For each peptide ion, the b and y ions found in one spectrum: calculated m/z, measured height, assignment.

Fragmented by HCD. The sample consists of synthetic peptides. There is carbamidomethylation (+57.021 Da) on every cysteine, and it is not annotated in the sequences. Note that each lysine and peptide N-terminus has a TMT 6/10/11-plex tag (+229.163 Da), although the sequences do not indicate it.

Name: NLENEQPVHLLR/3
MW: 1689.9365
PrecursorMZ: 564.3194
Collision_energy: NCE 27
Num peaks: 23
175.119 10 y1
269.677 18 y4++
288.203 7 y2
319.211 1 y5++
344.213 8 b1
367.737 51 y6++
401.287 12 y3
431.767 3 y7++
457.297 30 b2
496.288 1 y8++
538.346 31 y4
553.309 19 y9++
586.340 50 b3
637.414 10 y5
645.836 4 b9++
700.383 35 b4
702.378 6 b10++
734.467 100 y6
758.920 1 b11++
829.425 32 b5
862.526 5 y7
957.484 17 b6
1153.605 2 b8

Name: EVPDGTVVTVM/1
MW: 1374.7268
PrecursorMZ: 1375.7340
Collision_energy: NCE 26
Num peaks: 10
359.213 13 b1
458.281 50 b2
670.361 77 b4
828.430 26 b6
918.460 38 y9
927.498 76 b7
1017.529 11 y10
1026.567 100 b8
1127.615 71 b9
1226.683 93 b10

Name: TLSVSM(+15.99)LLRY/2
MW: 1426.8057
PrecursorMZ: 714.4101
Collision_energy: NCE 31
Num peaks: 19
182.081 7 y1
331.218 95 b1
338.182 16 y2
444.302 66 b2
451.266 14 y3
531.334 51 b3
549.305 5 y9++
564.350 14 y4
623.873 100 b9++
630.402 67 b4
711.386 5 y5
717.434 53 b5
798.418 19 y6
864.470 62 b6
897.486 15 y7
977.554 42 b7
984.518 38 y8
1090.638 21 b8
1097.602 33 y9

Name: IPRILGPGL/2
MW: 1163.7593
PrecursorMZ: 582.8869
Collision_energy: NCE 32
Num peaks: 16
132.102 2 y1
189.123 2 y2
286.176 54 y3
343.198 39 y4
343.254 100 b1
355.250 3 b4++
411.792 11 b5++
440.307 17 b2
456.282 6 y5
488.829 10 b7++
517.340 18 b8++
569.366 3 y6
596.408 2 b3
725.467 2 y7
822.520 83 y8
879.598 4 b6

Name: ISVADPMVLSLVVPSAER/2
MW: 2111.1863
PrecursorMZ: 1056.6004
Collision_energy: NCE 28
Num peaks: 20
175.119 6 y1
343.254 18 b1
430.286 7 b2
529.355 11 b3
559.283 18 y5
600.392 10 b4
658.352 5 y6
699.395 2 y13++
715.419 100 b5
870.504 3 y8
943.512 2 b7
957.536 4 y9
1042.580 4 b8
1070.620 6 y10
1355.781 3 b11
1397.782 74 y13
1454.849 6 b12
1512.809 3 y14
1553.917 7 b13
1769.947 4 y17

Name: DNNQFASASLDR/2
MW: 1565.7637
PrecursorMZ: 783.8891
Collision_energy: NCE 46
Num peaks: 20
175.119 100 y1
290.146 7 y2
345.197 41 b1
403.230 5 y3
459.240 23 b2
490.262 7 y4
561.299 6 y5
573.283 31 b3
648.331 6 y6
701.342 51 b4
719.368 8 y7
848.410 16 b5
866.437 6 y8
919.447 8 b6
994.495 2 y9
1006.479 4 b7
1077.516 1 b8
1108.538 2 y10
1222.581 6 y11
1392.659 1 b11

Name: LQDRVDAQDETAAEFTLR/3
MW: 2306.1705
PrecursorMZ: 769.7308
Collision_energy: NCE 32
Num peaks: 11
175.119 33 y1
478.772 100 b6++
536.319 33 y4
586.340 17 b3
635.833 83 b9++
700.354 17 b10++
736.399 17 y6
786.397 17 b12++
807.436 17 y7
886.437 33 b14++
1037.526 17 y9

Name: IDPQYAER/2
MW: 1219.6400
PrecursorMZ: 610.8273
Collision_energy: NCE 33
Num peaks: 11
175.119 22 y1
343.254 9 b1
375.199 1 y3
458.281 100 b2
538.262 1 y4
683.393 11 b4
763.373 86 y6
846.456 4 b5
878.400 5 y7
917.493 3 b6
1046.536 5 b7

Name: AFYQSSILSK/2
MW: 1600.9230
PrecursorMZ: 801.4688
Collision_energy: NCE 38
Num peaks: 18
301.207 100 b1
376.276 47 y1
448.276 78 b2
463.308 69 y2
576.392 50 y3
611.339 41 b3
689.476 16 y4
739.398 36 b4
776.508 22 y5
826.430 20 b5
863.540 33 y6
913.462 32 b6
991.599 15 y7
1026.546 20 b7
1139.630 17 b8
1154.662 16 y8
1226.662 6 b9
1301.730 12 y9

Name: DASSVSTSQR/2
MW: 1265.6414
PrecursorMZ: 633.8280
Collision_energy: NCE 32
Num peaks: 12
175.119 69 y1
345.197 51 b1
416.234 22 b2
503.266 20 b3
590.298 33 b4
689.367 57 b5
776.399 53 b6
851.422 35 y8
877.446 29 b7
922.459 100 y9
964.478 39 b8
1092.537 41 b9

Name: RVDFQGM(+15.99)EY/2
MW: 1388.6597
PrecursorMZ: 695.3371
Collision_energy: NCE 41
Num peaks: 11
182.081 51 y1
311.124 2 y2
374.221 14 b4++
386.271 31 b1
438.250 61 b5++
466.761 80 b6++
485.340 10 b2
600.367 100 b3
747.435 37 b4
875.494 24 b5
932.515 51 b6

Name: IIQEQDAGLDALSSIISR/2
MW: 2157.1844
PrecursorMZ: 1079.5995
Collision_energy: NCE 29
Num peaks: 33
175.119 13 y1
262.151 9 y2
343.254 72 b1
375.235 10 y3
456.338 53 b2
488.319 5 y4
575.351 7 y5
584.397 31 b3
662.383 16 y6
713.440 36 b4
775.467 8 y7
841.498 18 b5
846.504 98 y8
956.525 93 b6
961.531 15 y9
1027.562 26 b7
1074.615 7 y10
1084.584 11 b8
1131.637 26 y11
1197.668 14 b9
1202.674 100 y12
1312.695 65 b10
1317.701 21 y13
1383.732 10 b11
1445.759 25 y14
1496.816 11 b12
1574.802 24 y15
1583.848 4 b13
1670.880 2 b14
1702.861 27 y16
1815.945 42 y17
1897.048 3 b16
1984.080 4 b17

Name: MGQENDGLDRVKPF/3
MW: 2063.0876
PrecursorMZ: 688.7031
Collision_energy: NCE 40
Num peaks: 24
166.086 7 y1
263.139 36 y2
361.211 35 b1
418.232 15 b2
438.287 45 y5++
495.800 4 y6++
546.291 25 b3
580.853 100 y8++
620.397 16 y3
638.367 3 y9++
673.322 13 b10++
675.333 21 b4
695.388 6 y10++
719.465 12 y4
789.376 11 b5
823.939 6 y12++
852.449 13 y13++
875.566 6 y5
904.403 45 b6
961.425 16 b7
1074.509 3 b8
1160.699 4 y8
1189.536 12 b9
1389.769 4 y10

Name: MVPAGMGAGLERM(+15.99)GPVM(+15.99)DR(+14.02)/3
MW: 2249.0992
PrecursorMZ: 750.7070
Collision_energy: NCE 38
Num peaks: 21
189.135 56 y1
304.162 6 y2
361.211 95 b1
460.279 100 b2
628.369 9 b4
647.318 3 y5
685.390 36 b5
700.373 9 b12++
704.340 10 y6
802.401 2 b14++
816.431 11 b6
873.452 11 b7
895.921 8 y17++
900.462 3 b16++
944.490 9 b8
945.455 5 y18++
973.980 3 b17++
1001.511 12 b9
1007.476 7 y8
1114.595 5 b10
1243.638 6 b11